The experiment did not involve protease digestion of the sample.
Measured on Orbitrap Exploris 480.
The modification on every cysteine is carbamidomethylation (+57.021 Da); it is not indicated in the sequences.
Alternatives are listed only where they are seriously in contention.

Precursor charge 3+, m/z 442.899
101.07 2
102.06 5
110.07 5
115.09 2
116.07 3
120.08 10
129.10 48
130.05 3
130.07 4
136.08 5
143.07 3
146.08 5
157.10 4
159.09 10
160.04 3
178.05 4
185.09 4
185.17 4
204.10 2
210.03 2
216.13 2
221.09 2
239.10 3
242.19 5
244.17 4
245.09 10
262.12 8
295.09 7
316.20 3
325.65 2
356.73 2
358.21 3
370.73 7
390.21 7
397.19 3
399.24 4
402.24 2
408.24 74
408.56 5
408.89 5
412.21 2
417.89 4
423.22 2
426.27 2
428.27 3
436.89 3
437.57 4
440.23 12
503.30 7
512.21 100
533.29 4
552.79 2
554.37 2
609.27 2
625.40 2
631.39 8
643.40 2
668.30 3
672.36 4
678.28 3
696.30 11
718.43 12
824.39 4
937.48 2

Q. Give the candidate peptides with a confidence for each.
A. [Gln->pyro-Glu]-QERDPSKIKWG
Confidence in the match: very strong, 99%

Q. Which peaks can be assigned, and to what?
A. 101.07 = imm. Q, 102.06 = imm. E, 157.10 = int(PS-CO), 159.09 = imm. W, 185.09 = int(PS), 216.13 = int(SK), 242.19 = int(KI), 262.12 = y2, 316.20 = y5²⁺, 390.21 = y3, 397.19 = b3, 399.24 = y7-H2O²⁺, 408.24 = y7²⁺, 426.27 = int(PSKI), 428.27 = int(IKW), 436.89 = prec-H2O³⁺, 503.30 = y4, 512.21 = b4, 533.29 = b9²⁺, 554.37 = int(PSKIK), 609.27 = b5, 631.39 = y5, 668.30 = a6, 678.28 = b6-H2O, 696.30 = b6, 718.43 = y6, 824.39 = b7, 937.48 = b8

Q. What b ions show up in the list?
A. b3, b4, b5, b6, b7, b8 and b9.

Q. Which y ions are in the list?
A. y2, y3, y4, y5, y6 and y7.